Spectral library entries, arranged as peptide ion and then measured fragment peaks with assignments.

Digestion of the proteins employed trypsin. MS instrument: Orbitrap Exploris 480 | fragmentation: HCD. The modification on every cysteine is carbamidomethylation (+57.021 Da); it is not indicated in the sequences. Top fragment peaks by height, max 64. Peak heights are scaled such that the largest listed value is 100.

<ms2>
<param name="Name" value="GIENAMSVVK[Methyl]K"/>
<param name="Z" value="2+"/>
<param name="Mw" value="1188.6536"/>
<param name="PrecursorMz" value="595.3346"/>
<MZ>120.08 129.07 129.10 130.09 136.08 143.12 147.11 157.13 158.09 169.13 171.11 173.09 173.13 175.12 183.11 185.13 186.12 187.11 201.09 201.12 209.14 228.99 235.11 237.13 242.19 243.13 244.09 251.10 251.13 279.12 284.17 289.22 300.16 304.16 363.16 388.29 441.24 444.28 472.25 510.28 538.28 571.32 574.40 577.32 578.30 586.32 613.31 641.40 670.37 685.36 705.43 755.45 770.44 776.46 798.46 799.45 885.49 890.52 891.51 899.49 945.51 952.48 1002.53 1019.56</MZ>
<intensity>31 17 70 21 18 100 41 60 7 7 28 8 10 24 6 24 6 6 7 11 10 13 10 8 7 6 33 12 9 7 9 12 8 19 9 6 10 7 12 11 7 7 15 17 33 12 9 9 27 22 25 14 20 17 22 8 15 23 9 29 9 9 8 24</intensity>
<annotation>"" "" "y1-H2O" "y1-NH3" "" "a2" "y1" "" "" "" "b2" "" "" "" "" "" "" "" "" "" "" "" "" "" "" "" "" "" "" "" "" "y2" "b3" "" "" "y3" "" "" "" "y9²⁺" "" "" "y5" "" "" "" "" "" "" "" "y6" "" "" "" "" "" "" "y8" "" "" "" "" "y9-NH3" "y9"</annotation>
</ms2>
Match confidence: good